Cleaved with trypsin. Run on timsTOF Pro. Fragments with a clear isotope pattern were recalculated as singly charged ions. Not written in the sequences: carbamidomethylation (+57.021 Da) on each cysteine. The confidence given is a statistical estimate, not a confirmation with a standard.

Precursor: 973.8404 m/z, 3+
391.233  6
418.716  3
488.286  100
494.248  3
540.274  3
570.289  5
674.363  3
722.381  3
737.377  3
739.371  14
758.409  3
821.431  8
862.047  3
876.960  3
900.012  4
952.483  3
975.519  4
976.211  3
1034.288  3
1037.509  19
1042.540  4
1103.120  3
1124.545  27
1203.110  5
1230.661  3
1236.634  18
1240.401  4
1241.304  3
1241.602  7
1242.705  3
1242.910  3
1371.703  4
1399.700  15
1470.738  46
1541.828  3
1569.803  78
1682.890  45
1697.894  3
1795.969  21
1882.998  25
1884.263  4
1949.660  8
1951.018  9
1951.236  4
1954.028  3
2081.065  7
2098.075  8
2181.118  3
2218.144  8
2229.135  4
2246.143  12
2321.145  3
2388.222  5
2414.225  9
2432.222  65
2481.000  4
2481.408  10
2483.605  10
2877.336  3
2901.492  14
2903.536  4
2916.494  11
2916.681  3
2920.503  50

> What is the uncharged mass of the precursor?
First m/z − 1.00728, then × 3: 2918.499 Da.

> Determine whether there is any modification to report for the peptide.
No, nothing to report.

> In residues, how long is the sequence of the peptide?
The peptide has 25 residues.

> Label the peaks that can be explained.
  391.233 y3
  418.716 b7 2+
  488.286 y4
  674.363 y5
  739.371 b6
  821.431 y6
  1037.509 y8
  1042.540 y18 2+
  1124.545 y9
  1236.634 b11
  1371.703 a12
  1399.700 b12
  1470.738 b13
  1569.803 b14
  1682.890 b15
  1795.969 b16
  1882.998 b17
  2081.065 b19-H2O
  2181.118 y19
  2218.144 a20
  2229.135 b20-NH3
  2246.143 b20
  2414.225 b21-H2O
  2432.222 b21

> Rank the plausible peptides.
{"RPVEEQPPFGVYAVILSSEFWPPFK": "99%"}

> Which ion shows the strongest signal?
m/z 488.286 is identified as y4, representing the last 4 residues (PPFK), charge 1+.